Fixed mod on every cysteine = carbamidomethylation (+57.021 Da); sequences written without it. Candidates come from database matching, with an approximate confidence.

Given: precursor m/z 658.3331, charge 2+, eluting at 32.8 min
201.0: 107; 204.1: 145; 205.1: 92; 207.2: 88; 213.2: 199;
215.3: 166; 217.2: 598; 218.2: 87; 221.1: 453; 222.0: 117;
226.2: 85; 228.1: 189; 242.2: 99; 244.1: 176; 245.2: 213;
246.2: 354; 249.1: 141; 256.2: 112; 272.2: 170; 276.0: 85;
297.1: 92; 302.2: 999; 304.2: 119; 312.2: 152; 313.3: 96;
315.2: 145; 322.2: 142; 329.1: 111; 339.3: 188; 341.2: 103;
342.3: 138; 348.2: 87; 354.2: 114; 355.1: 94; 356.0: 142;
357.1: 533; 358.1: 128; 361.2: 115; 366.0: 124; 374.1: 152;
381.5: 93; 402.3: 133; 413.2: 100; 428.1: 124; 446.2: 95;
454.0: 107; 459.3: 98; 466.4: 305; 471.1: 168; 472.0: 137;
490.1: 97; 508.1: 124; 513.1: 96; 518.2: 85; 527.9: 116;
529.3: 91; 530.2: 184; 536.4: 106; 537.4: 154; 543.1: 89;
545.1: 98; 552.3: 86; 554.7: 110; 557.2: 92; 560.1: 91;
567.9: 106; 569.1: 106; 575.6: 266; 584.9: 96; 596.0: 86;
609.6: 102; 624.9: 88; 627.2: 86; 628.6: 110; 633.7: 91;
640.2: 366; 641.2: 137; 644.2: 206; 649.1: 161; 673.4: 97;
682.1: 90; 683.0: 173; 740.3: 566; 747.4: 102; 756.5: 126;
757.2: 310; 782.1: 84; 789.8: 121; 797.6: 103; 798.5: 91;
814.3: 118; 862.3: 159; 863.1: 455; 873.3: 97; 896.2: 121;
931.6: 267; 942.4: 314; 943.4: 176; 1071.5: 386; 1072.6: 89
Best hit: MLEGQLNAHFR
Assignment confidence: 99%
Other contenders: none close
Modified residues: none
Elemental formula: C57H90N18O16S
Precursor error: +1.0 ppm
Share of listed intensity explained: 24%
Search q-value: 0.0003
Organism: Bacillus subtilis
Measured neutral mass: 1314.652 Da
Fragment assignments: 322.2 = y2 | 459.3 = y3 | 530.2 = y4 | 644.2 = y5 | 757.2 = y6 | 942.4 = y8 | 1071.5 = y9 | 245.2 = b2 | 374.1 = b3 | 513.1 = y4-NH3 | 627.2 = y5-NH3 | 740.3 = y6-NH3 | 356.0 = b3-H2O | 217.2 = a2 | 649.1 = prec-H2O^2 | 943.4 = y8 13C | 1072.6 = y9 13C

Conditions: Species of origin: Bacillus subtilis subsp. subtilis NCIB 3610 = ATCC 6051 = DSM 10. Conditions of this sample: strain: NCIB 3610; material: pellicle biofilm cells; time: 32 h. Enzymatic digestion was performed using trypsin. MS/MS fragmentation: HCD. Low-resolution MS/MS; allow 0.5 m/z on fragment masses.